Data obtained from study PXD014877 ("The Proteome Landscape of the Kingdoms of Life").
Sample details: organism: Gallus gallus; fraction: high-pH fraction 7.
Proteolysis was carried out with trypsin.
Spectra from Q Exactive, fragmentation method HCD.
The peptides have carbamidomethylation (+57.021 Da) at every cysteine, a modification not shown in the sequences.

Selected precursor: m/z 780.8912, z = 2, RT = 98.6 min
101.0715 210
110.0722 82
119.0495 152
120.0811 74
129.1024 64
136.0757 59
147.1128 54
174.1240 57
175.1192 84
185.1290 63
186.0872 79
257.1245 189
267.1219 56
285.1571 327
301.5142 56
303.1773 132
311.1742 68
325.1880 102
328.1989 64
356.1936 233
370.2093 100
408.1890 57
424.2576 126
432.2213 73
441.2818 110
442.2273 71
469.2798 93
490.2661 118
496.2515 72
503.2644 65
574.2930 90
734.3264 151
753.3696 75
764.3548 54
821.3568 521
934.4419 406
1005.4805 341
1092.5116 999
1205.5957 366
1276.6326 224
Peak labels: 175.1192 = y1; 303.1773 = y2; 432.2213 = y3; 574.2930 = y5; 734.3264 = y6; 821.3568 = y7; 934.4419 = y8; 1005.4805 = y9; 1092.5116 = y10; 1205.5957 = y11; 1276.6326 = y12; 285.1571 = b3; 356.1936 = b4; 469.2798 = b5; 129.1024 = a2; 328.1989 = a4; 441.2818 = a5; 185.1290 = internal AL; 186.0872 = internal GQ; 257.1245 = internal GQA; 370.2093 = internal GQAL; 101.0715 = immonium Q
Candidate sequences:
- VGQALSALSCAAEQR (confidence 0.99)
Calculated monoisotopic mass: 1559.7726 Da | Precursor mass error: -3.0 ppm | Share of listed intensity explained: 78% | Bonds covered: 11 of 14 | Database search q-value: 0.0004 | Protein match: Microtubule actin crosslinking factor 1 (MACF1, A0A8V0Z4R2) | Species: Gallus gallus | Observed mass: 1559.768 Da